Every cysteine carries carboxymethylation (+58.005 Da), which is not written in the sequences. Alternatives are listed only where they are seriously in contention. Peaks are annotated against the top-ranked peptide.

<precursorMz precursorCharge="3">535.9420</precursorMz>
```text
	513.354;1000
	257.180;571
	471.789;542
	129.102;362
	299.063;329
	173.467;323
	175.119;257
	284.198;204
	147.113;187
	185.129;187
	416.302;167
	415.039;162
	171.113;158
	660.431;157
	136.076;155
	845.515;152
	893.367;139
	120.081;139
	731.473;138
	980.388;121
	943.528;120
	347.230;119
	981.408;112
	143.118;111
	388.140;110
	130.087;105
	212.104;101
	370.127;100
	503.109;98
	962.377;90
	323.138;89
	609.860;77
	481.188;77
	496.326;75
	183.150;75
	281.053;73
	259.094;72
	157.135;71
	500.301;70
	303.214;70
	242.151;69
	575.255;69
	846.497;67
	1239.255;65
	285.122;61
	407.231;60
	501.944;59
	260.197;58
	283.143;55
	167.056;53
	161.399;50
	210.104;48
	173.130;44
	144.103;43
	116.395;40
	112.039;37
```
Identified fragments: 175.119 (y1 +R), 303.214 (y2 +K), 416.302 (y3 +I), 513.354 (y4 +P), 257.180 (y4 2+), 943.528 (y8), 609.860 (y10 2+ +FK), 259.094 (b2 +[Formyl]-ET), 388.140 (b3 +E), 893.367 (b7), 980.388 (b8 +S), 496.326 (y4-NH3), 370.127 (b3-H2O), 962.377 (b8-H2O), 120.081 (immonium F)
Candidates, best first: {"[Formyl]-ETEFKDDSLPIKR": "75%", "ET[Formyl]EFKDDSLPIKR": "10%"}
These differ only in where the modification sits.
Organism: Homo sapiens

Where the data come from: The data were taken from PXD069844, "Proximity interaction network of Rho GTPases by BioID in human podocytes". Taxon: Homo sapiens. Sample details: material: immortalized podocytes, streptavidin pulldown; treatment: BioID bait Rac1; genotype: wild type. The digestion used trypsin. MS/MS acquired on Orbitrap Fusion.